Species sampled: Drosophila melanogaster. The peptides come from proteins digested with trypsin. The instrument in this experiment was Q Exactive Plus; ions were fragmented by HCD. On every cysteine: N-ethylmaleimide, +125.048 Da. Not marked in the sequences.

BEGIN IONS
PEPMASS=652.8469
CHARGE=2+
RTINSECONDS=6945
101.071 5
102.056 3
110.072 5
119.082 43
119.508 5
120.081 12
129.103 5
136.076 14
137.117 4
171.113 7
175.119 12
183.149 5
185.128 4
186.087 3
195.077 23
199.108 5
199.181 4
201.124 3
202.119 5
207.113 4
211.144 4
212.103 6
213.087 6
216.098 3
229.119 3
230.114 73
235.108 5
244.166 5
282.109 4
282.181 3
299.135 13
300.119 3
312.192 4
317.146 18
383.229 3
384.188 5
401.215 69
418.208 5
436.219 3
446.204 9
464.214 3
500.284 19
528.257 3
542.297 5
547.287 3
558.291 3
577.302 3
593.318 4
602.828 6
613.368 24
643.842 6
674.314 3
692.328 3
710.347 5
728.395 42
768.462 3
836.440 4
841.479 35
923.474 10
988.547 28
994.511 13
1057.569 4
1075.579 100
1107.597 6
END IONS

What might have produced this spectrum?
  TQSFLDLVPER (0.99)

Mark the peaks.
101.071 [immonium Q], 102.056 [immonium E], 120.081 [immonium F], 175.119 [y1], 201.124 [internal LD-CO], 202.119 [a2], 207.113 [internal SF-CO], 212.103 [b2-H2O], 213.087 [b2-NH3], 216.098 [internal QS], 229.119 [internal LD], 230.114 [b2], 235.108 [internal SF], 299.135 [b3-H2O], 300.119 [b3-NH3], 317.146 [b3], 384.188 [y3-NH3], 401.215 [y3], 436.219 [a4], 446.204 [b4-H2O], 464.214 [b4], 500.284 [y4], 577.302 [b5], 593.318 [y10-H2O^2], 613.368 [y5], 643.842 [precursor-H2O^2], 674.314 [b6-H2O], 692.328 [b6], 728.395 [y6], 841.479 [y7], 988.547 [y8], 1057.569 [y9-H2O], 1075.579 [y9]
Probable second peptide in the scan: TPIASWQFSLR/2 at m/z 653.35, with 199.108 [b2], 312.192 [b3], 383.229 [b4], 836.440 [y6], 923.474 [y7], 994.511 [y8], 1107.597 [y9]